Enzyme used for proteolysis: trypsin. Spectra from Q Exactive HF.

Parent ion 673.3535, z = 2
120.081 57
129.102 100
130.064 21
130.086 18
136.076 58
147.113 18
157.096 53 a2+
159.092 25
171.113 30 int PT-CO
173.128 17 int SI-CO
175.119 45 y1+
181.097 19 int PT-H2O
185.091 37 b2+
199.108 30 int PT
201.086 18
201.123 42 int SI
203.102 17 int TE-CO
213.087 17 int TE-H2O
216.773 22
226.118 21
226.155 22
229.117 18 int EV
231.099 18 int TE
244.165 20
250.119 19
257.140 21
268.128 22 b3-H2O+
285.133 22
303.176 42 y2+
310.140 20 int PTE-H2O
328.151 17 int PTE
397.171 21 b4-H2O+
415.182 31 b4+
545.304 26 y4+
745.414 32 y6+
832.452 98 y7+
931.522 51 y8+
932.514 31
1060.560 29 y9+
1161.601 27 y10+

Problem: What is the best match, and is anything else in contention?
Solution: SPTEVSSILEQR
Certainty: 99%
Not ruled out: n/a

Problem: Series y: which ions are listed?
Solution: y1, y2, y4, y6, y7, y8, y9 and y10.

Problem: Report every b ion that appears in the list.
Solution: b2 and b4.

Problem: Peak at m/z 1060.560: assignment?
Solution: The signal at m/z 1060.560 is annotated y9+: the last 9 residues (EVSSILEQR), charge 1+.